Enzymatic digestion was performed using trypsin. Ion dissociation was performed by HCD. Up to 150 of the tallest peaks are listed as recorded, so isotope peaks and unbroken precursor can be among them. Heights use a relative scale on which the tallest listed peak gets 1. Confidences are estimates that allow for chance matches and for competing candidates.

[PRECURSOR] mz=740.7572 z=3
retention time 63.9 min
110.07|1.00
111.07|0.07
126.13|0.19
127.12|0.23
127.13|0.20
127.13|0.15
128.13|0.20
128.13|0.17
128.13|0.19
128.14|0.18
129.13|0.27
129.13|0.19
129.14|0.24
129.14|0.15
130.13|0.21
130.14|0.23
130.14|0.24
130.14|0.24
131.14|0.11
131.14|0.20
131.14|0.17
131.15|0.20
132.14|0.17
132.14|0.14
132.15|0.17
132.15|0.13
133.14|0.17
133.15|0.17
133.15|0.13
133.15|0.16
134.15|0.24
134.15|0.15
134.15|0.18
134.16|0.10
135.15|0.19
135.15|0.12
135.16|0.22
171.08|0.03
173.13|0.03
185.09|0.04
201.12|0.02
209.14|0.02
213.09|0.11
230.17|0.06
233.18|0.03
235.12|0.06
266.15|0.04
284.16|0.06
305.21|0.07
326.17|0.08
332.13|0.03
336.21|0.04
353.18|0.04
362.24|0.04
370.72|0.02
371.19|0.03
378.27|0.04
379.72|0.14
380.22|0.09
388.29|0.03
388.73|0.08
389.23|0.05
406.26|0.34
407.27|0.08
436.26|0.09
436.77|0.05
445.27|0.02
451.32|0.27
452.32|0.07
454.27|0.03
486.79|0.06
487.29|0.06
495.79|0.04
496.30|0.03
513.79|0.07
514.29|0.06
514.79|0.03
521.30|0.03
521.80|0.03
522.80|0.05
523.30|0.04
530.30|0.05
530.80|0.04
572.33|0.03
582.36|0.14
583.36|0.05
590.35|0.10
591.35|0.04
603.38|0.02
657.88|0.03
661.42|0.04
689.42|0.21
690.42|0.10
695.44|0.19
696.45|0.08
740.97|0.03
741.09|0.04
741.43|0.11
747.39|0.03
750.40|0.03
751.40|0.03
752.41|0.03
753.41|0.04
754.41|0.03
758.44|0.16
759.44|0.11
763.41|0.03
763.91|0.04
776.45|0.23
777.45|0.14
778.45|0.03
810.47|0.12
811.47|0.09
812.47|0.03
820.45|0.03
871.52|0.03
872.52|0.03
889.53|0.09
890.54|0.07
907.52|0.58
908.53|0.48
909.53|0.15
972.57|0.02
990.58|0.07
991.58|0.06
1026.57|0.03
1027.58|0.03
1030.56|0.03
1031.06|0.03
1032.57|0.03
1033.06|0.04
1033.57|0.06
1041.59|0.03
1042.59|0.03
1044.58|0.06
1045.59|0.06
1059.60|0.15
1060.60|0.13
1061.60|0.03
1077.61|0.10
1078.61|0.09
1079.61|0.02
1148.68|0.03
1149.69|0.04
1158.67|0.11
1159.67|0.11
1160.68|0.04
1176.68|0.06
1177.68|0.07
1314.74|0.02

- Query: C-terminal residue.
  K = lysine.

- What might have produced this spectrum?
  [+304.2071]-TPSVSLTSVHPDLMK[+304.2071]
Assignment confidence: 99%

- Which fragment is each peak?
  110.07 immonium H, 111.07 immonium H iso1, 126.13 tag reporter, 127.12 tag reporter, 127.13 tag reporter, 127.13 tag reporter, 128.13 tag reporter, 128.13 tag reporter, 128.13 tag reporter, 128.14 tag reporter, 129.13 tag reporter, 129.13 tag reporter, 129.14 tag reporter, 129.14 tag reporter, 130.13 tag reporter, 130.14 tag reporter, 130.14 tag reporter, 130.14 tag reporter, 131.14 tag reporter, 131.14 tag reporter, 131.14 tag reporter, 131.15 tag reporter, 132.14 tag reporter, 132.14 tag reporter, 132.15 tag reporter, 132.15 tag reporter, 133.14 tag reporter, 133.15 tag reporter, 133.15 tag reporter, 133.15 tag reporter, 134.15 tag reporter, 134.15 tag reporter, 134.15 tag reporter, 134.16 tag reporter, 135.15 tag reporter, 135.15 tag reporter, 135.16 tag reporter, 173.13 SL-CO internal, 185.09 PS internal, 201.12 SL internal, 213.09 PD internal, 235.12 HP internal, 266.15 PSV-H2O internal, 284.16 PSV internal, 305.21 intact tag, 326.17 PDL internal, 371.19 PSVS internal, 378.27 a1, 406.26 b1, 407.27 b1 iso1, 451.32 y1, 452.32 y1 iso1, 454.27 y5^2, 513.79 y6-H2O^2, 514.29 y6-H2O^2 iso1, 514.79 y6-H2O^2 iso2, 522.80 y6^2, 523.30 y6^2 iso1, 572.33 y7^2, 582.36 y2, 583.36 y2 iso1, 590.35 b3, 591.35 b3 iso1, 661.42 a4, 689.42 b4, 690.42 b4 iso1, 695.44 y3, 696.45 y3 iso1, 758.44 b5-H2O, 759.44 b5-H2O iso1, 763.41 b12^2, 763.91 b12^2 iso1, 776.45 b5, 777.45 b5 iso1, 778.45 b5 iso2, 810.47 y4, 811.47 y4 iso1, 812.47 y4 iso2, 871.52 b6-H2O, 872.52 b6-H2O iso1, 889.53 b6, 890.54 b6 iso1, 907.52 y5, 908.53 y5 iso1, 909.53 y5 iso2, 972.57 b7-H2O, 990.58 b7, 991.58 b7 iso1, 1026.57 y6-H2O, 1027.58 y6-H2O iso1, 1044.58 y6, 1045.59 y6 iso1, 1059.60 b8-H2O, 1060.60 b8-H2O iso1, 1061.60 b8-H2O iso2, 1077.61 b8, 1078.61 b8 iso1, 1079.61 b8 iso2, 1148.68 a9, 1149.69 a9 iso1, 1158.67 b9-H2O, 1159.67 b9-H2O iso1, 1160.68 b9-H2O iso2, 1176.68 b9, 1177.68 b9 iso1

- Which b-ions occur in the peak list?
  b1, b3, b4, b5, b6, b7, b8, b9 and b12.

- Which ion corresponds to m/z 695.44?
  mz=695.44; ion=y3; description=the last 3 residues (LMK), charge 1+

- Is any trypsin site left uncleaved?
  It has none.

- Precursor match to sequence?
  m/z calculated: 740.7566. Resulting error: +0.8 ppm.